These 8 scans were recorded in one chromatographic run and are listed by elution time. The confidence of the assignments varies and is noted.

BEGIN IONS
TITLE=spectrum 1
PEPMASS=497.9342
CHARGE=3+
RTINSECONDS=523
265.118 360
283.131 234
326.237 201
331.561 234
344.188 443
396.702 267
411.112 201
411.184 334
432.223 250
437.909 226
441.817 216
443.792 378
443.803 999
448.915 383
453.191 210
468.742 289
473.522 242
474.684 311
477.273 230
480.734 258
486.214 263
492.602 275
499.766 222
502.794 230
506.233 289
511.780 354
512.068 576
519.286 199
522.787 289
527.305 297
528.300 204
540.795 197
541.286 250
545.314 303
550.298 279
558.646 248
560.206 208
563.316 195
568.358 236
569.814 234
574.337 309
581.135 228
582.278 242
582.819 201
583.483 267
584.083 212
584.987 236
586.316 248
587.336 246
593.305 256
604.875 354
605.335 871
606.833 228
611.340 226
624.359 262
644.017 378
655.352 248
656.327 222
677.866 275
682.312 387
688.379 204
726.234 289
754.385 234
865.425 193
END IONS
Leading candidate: HAVSEGTKAVTKYT - highly likely
Order not fixed by the main ion series: A2-T7, K8-A9, V10-T11, Y13-T14
Fragment annotation:
283.131 y2
611.340 y5
677.866 y13++
682.312 b7
541.286 b11++
605.335 b12++
265.118 y2-H2O
506.233 b5-H2O
396.702 b8-H2O++
432.223 b9-H2O++

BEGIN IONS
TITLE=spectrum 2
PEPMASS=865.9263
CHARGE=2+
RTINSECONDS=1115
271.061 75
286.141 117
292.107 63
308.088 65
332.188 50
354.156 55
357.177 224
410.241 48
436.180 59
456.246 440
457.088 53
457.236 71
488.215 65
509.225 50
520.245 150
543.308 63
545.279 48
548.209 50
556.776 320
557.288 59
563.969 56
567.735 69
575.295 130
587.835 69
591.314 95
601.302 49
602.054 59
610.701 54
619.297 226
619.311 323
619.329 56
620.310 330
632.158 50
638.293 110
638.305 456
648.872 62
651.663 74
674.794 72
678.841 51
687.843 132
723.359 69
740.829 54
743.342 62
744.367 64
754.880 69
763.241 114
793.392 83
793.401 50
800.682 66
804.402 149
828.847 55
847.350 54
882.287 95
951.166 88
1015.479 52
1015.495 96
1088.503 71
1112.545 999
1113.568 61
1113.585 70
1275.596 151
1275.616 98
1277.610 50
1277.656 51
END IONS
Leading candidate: GDIAVYPSGNARPTGGAGA - highly likely
Protein: Hydroxymethylglutaryl-CoA synthase, mitochondrial (Hmgcs2, P54869) | Order not fixed by the main ion series: G1-I3, S8-R12, P13-A19
Fragment annotation:
1015.495 y12
1112.545 y13
556.776 y13++
1275.616 y14
638.305 y14++
687.843 y15++
723.359 y16++
286.141 b3
357.177 b4
456.246 b5
619.311 b6
601.302 b12++
678.841 y15-H2O++
591.314 a6

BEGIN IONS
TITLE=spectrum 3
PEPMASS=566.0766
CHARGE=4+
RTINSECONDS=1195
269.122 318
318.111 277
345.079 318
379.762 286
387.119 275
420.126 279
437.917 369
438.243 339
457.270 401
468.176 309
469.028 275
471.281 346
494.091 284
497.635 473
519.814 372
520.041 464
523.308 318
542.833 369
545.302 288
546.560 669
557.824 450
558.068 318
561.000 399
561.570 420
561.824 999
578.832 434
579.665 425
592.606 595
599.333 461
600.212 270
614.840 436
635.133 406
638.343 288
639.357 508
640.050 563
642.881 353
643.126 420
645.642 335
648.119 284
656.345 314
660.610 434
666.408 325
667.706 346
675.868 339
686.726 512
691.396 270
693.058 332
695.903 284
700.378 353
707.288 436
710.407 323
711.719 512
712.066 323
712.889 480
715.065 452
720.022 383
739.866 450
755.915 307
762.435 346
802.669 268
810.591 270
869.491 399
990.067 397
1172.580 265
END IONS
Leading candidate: KGPNKHTLTQIKDAIRDGLR - about even
Fragment annotation:
578.832 y10++
642.881 y11++
579.665 y15+++
990.067 y17++
599.333 y5-NH3
561.570 prec-H2O++++
561.824 prec-NH3++++

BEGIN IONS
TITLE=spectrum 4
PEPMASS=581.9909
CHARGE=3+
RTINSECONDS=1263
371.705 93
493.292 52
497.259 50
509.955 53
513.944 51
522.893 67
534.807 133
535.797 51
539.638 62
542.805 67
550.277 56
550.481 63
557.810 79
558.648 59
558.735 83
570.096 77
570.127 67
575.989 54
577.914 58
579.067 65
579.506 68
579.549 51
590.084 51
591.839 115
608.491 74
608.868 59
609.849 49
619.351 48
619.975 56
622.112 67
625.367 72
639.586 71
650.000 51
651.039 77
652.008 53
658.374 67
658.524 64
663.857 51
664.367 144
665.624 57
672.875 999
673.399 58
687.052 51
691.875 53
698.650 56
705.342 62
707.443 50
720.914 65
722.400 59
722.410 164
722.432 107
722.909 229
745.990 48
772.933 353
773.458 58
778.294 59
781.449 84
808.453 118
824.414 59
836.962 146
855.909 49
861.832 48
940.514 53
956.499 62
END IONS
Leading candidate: AGATVYITGRHLDTLR - highly likely
Protein: Dehydrogenase/reductase SDR family member 1 (Dhrs1, Q99L04) | Order not fixed by the main ion series: Y6-I7, T8-R16
Fragment annotation:
534.807 y9++
672.875 y11++
722.410 y12++
772.933 y13++
808.453 y14++
836.962 y15++
664.367 y11-NH3++
575.989 prec-H2O+++
722.909 y12++ isotope

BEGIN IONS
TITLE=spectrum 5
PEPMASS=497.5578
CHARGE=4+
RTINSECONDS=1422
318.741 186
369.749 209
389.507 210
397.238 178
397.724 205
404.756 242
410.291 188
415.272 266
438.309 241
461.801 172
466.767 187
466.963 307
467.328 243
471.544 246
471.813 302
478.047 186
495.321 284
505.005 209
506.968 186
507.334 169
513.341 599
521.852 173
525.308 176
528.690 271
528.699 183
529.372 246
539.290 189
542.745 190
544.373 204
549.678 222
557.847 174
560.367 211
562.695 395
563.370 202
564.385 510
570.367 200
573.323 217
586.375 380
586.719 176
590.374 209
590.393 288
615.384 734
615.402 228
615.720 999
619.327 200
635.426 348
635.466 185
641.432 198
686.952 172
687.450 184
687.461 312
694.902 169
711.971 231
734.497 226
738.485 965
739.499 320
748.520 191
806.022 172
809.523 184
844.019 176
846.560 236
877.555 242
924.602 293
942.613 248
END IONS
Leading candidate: [Acetyl]-TSAAELKKPPLAPKPKLVG - almost certain
Protein: FYVE, RhoGEF and PH domain-containing protein 6 (Fgd6, Q69ZL1) | Order not fixed by the main ion series: A4-L6, K7-P10, P15-G19
Fragment annotation:
513.341 y5
641.432 y6
738.485 y7
369.749 y7++
809.523 y8
461.801 y9++
686.952 y13++
562.695 y16+++
586.375 y17+++
615.384 y18+++
438.309 internal PKLV
564.385 internal PKPKL
615.720 y18+++ isotope
687.450 y13++ isotope

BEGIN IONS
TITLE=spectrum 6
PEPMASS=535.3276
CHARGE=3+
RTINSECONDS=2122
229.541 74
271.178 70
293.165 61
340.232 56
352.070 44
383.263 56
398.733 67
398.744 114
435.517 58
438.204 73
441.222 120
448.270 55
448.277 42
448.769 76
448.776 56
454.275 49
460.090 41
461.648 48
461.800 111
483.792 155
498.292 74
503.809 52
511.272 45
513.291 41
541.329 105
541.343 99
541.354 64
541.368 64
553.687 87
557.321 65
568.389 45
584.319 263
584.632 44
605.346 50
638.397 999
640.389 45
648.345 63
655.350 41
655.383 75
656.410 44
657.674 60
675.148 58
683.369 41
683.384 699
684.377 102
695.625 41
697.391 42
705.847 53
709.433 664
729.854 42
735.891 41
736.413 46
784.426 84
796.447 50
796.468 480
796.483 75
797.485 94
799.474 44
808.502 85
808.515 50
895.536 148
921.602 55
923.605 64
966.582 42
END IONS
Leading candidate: VRGDGVVLVAPPLRVG - highly likely
Protein: U6 snRNA-associated Sm-like protein LSm3 (Lsm3, P62311) | Order not fixed by the main ion series: V1-V6, P12-G16
Fragment annotation:
541.343 y5
271.178 y5++
638.397 y6
709.433 y7
808.502 y8
921.602 y9
584.319 b6
683.384 b7
796.468 b8
398.733 b8++
895.536 b9
448.270 b9++
966.582 b10
483.792 b10++
383.263 internal VLVA
448.776 b9++ isotope

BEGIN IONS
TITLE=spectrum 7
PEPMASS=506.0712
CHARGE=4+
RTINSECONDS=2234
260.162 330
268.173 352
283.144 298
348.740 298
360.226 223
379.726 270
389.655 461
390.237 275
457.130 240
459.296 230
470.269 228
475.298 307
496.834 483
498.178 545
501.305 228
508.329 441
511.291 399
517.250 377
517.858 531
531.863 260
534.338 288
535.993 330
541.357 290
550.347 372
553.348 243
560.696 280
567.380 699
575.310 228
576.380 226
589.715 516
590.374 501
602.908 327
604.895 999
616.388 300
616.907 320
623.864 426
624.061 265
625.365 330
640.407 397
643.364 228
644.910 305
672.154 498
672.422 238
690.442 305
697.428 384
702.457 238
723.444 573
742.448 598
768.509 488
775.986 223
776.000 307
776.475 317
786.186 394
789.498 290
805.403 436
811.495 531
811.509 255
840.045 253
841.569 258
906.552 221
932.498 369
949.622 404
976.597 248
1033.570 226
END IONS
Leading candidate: AAISKTAVAPIERVKLLLQ - highly likely
Protein: ADP/ATP translocase 2 (Slc25a5, P51881) | Order not fixed by the main ion series: A1-S4, T6-V8, P10-L16, L18-Q19
Fragment annotation:
260.162 y2
604.895 y10++
640.407 y11++
775.986 y14++
840.045 y15++
742.448 b8
550.347 b16+++
348.740 y6-NH3++
625.365 b7-H2O

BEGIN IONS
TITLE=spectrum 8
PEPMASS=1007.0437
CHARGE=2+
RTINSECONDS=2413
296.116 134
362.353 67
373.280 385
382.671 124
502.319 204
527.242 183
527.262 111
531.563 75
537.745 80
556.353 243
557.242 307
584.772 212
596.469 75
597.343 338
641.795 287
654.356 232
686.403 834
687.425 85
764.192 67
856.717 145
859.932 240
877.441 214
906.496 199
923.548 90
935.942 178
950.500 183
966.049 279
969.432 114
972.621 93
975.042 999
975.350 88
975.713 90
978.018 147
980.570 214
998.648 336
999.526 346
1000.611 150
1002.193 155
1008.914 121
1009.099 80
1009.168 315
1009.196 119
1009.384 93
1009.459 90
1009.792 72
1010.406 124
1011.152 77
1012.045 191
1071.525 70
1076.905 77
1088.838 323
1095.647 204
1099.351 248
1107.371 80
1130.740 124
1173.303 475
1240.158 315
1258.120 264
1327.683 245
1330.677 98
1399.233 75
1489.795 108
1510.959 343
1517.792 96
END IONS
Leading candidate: ANNLLAGLRGEAM[Oxidation]PSELKL - highly likely
Protein: Glyoxylate reductase/hydroxypyruvate reductase (Grhpr, Q91Z53) | Order not fixed by the main ion series: A1-A6, L8-R9, E11-M13, P14-S15, K18-L19
Fragment annotation:
373.280 y3
502.319 y4
686.403 y6
597.343 b6
654.356 b7
923.548 b9
980.570 b10
1327.683 b13
877.441 b17++
975.042 prec-CH4SO++

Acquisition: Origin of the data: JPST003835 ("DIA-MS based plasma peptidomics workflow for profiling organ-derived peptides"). Material from Mus musculus was analysed. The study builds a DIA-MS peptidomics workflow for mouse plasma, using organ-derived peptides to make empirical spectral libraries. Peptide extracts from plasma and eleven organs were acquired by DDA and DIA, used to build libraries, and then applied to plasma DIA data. The sample: material: liver; extract: endogenous peptide extract. There was no protease digestion in this experiment. Instrument = timsTOF HT.